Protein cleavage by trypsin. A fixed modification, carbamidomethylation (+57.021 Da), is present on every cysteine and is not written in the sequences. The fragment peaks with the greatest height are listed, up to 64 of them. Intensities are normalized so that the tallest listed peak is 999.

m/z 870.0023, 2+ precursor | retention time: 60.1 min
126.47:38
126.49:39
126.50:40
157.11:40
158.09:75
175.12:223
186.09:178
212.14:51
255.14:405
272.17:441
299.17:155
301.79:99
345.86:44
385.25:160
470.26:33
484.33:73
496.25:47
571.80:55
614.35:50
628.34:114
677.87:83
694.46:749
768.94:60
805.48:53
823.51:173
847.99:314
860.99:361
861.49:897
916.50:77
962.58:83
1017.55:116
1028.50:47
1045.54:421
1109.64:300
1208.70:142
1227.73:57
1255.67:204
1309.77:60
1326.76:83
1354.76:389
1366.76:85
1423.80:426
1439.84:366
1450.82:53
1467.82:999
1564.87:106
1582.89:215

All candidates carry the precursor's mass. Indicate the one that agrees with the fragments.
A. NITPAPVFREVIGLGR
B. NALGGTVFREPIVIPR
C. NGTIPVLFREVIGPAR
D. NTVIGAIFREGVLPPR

(B)

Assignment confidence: 99%
Fragment assignments:
* 175.12 = y1+
* 272.17 = y2+
* 385.25 = y3+
* 484.33 = y4+
* 694.46 = y6+
* 823.51 = y7+
* 1326.76 = y11+
* 186.09 = b2+
* 299.17 = b3+
* 916.50 = b9+
* 1045.54 = b10+
* 571.80 = b11++
* 1255.67 = b12+
* 628.34 = b12++
* 1354.76 = b13+
* 677.87 = b13++
* 1467.82 = b14+
* 1564.87 = b15+
* 157.11 = y1-H2O+
* 255.14 = y2-NH3+
* 805.48 = y7-H2O+
* 962.58 = y8-NH3+
* 1109.64 = y9-NH3+
* 1208.70 = y10-NH3+
* 1309.77 = y11-NH3+
* 1366.76 = y12-NH3+
* 1423.80 = y13-NH3+
* 768.94 = y14-NH3++
* 496.25 = b6-H2O+
* 1028.50 = b10-NH3+
* 1450.82 = b14-NH3+
* 158.09 = a2+
* 1017.55 = a10+
* 1439.84 = a14+
* 860.99 = p-H2O++
* 861.49 = p-NH3++